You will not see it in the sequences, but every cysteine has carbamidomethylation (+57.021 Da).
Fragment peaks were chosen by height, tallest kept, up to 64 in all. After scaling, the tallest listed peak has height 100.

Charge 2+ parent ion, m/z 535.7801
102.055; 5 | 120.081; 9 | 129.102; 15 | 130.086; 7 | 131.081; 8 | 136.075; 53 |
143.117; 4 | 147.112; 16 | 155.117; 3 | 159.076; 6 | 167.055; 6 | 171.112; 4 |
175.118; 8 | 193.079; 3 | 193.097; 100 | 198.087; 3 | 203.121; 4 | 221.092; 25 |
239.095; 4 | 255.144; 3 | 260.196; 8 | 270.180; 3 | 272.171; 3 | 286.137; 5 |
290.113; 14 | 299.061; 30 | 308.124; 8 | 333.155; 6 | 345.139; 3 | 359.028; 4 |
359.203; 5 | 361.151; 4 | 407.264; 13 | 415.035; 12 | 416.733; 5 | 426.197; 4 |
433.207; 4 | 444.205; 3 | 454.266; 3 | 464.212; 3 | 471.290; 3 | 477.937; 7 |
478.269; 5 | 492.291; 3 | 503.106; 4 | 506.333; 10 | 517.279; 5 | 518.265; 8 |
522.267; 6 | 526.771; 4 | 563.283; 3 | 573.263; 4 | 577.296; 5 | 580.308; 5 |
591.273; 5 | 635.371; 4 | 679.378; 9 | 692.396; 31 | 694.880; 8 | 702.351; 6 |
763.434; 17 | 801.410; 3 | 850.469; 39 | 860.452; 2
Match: GYSAGEVFIK, 99%
PTMs: none
Molecular formula: C50H75N11O15
Calculated mass: 1069.5444 Da
Precursor mass error: +1.2 ppm
Share of listed intensity explained: 67%
Fragment annotation:
102.055; 5 <imm. E> | 120.081; 9 <imm. F> | 129.102; 15 <y1-H2O> | 130.086; 7 <y1-NH3> | 131.081; 8 <int SA-CO> | 136.075; 53 <imm. Y> |
143.117; 4 <?> | 147.112; 16 <y1> | 155.117; 3 <?> | 159.076; 6 <int SA> | 167.055; 6 <?> | 171.112; 4 <?> |
175.118; 8 <?> | 193.079; 3 <?> | 193.097; 100 <a2> | 198.087; 3 <?> | 203.121; 4 <?> | 221.092; 25 <b2> |
239.095; 4 <?> | 255.144; 3 <?> | 260.196; 8 <y2> | 270.180; 3 <?> | 272.171; 3 <?> | 286.137; 5 <int GEV> |
290.113; 14 <b3-H2O> | 299.061; 30 <?> | 308.124; 8 <b3> | 333.155; 6 <?> | 345.139; 3 <int SAGE> | 359.028; 4 <?> |
359.203; 5 <?> | 361.151; 4 <b4-H2O> | 407.264; 13 <y3> | 415.035; 12 <?> | 416.733; 5 <y8-H2O^2> | 426.197; 4 <?> |
433.207; 4 <int GEVF> | 444.205; 3 <?> | 454.266; 3 <?> | 464.212; 3 <?> | 471.290; 3 <?> | 477.937; 7 <?> |
478.269; 5 <?> | 492.291; 3 <?> | 503.106; 4 <?> | 506.333; 10 <y4> | 517.279; 5 <?> | 518.265; 8 <?> |
522.267; 6 <?> | 526.771; 4 <prec-H2O^2> | 563.283; 3 <?> | 573.263; 4 <?> | 577.296; 5 <?> | 580.308; 5 <?> |
591.273; 5 <?> | 635.371; 4 <y5> | 679.378; 9 <?> | 692.396; 31 <y6> | 694.880; 8 <?> | 702.351; 6 <?> |
763.434; 17 <y7> | 801.410; 3 <?> | 850.469; 39 <y8> | 860.452; 2 <?>

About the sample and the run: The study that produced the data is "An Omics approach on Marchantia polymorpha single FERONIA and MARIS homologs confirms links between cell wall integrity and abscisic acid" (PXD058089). Source species: Marchantia polymorpha. Experimental condition: run type: fraction series; material: thallus with rhizoids; pooled conditions: Tak-1, Tak-2, Mpfer-1, Mpmri-1; extract: strong cation exchange fractionation; fraction: SCX fraction 7. Digestion protease: trypsin. The peptide ions were fragmented by HCD; the mass spectrometer was Q Exactive Plus.